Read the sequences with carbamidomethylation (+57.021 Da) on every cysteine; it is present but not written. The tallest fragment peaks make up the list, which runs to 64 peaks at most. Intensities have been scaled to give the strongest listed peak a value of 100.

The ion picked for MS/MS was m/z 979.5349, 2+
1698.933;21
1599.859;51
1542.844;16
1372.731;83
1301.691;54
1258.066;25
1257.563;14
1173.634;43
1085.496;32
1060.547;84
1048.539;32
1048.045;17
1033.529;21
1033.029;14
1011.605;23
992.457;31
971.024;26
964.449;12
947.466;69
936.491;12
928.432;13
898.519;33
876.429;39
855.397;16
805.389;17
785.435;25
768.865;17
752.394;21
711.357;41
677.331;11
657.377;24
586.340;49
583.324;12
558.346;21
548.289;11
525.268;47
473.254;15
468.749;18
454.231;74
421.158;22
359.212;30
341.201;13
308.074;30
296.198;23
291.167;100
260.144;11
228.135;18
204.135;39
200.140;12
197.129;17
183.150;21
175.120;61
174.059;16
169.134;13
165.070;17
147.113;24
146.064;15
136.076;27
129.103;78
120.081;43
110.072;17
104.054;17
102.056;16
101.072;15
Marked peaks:
101.07,imm(Q)
102.06,imm(E)
104.05,imm(M)
175.12,y1
228.14,GGI internal
260.14,b2
341.20,b3-H2O
359.21,b3
473.25,b5
548.29,y4
558.35,a6
586.34,b6
657.38,b7
677.33,y5
785.44,b8
805.39,y6
876.43,y7
898.52,b9
947.47,y8
971.02,parent-NH3^2
1011.61,b10
1060.55,y9
1173.63,y10
1301.69,y11
1372.73,y12
1542.84,y14
1599.86,y15
1698.93,y16
Leading candidate: KMVGGIAQIIAAQEEMLR
Probability correct: 0.99
Modifications: none; Chemical formula: C84H148N24O25S2; Calculated mass: 1957.0489 Da; Intensity explained: 48%; Stretches of unproven order: K1-M2, E15-L17

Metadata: In terms of species, the sample is from Homo sapiens. Sample conditions: material: kidney tissue; method: LC-MS/MS, Q Exactive HF. Fragmentation method: HCD.